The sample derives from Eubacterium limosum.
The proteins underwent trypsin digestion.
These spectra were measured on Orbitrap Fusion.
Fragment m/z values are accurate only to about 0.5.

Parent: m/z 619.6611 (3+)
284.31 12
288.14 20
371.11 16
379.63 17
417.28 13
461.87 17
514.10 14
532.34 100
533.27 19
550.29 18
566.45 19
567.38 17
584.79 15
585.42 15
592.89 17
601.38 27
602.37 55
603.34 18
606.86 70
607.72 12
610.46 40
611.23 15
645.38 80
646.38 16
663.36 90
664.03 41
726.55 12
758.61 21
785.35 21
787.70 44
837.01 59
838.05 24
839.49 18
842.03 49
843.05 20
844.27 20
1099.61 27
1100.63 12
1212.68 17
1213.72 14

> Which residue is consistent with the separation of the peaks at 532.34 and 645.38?
Peak-to-peak difference 113.04; matches leucine or isoleucine (L/I), residue mass 113.08.

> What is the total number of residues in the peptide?
Residue count: 16.

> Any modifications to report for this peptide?
None to report.

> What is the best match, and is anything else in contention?
ALVSPEEIMEIIDEIR (0.99)

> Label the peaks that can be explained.
284.31  b3
288.14  y2
417.28  y3
532.34  y4
533.27  y4+i
550.29  b10^2
566.45  y9^2
606.86  b11^2
645.38  y5
646.38  y5+i
663.36  b12^2
726.55  b7
758.61  y6
785.35  b14^2
787.70  y13^2
837.01  y14^2
839.49  b8
842.03  b15^2
1099.61  b10
1100.63  b10+i
1212.68  b11
1213.72  b11+i

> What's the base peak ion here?
Peak m/z 532.34 -> y4: the last 4 residues (DEIR), charge 1+.

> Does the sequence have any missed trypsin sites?
No site was missed.

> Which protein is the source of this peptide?
ATPase (B2M23_10095, A0AAC9QTZ6), residues 26 to 41; it is shared, with other genes numbering 1.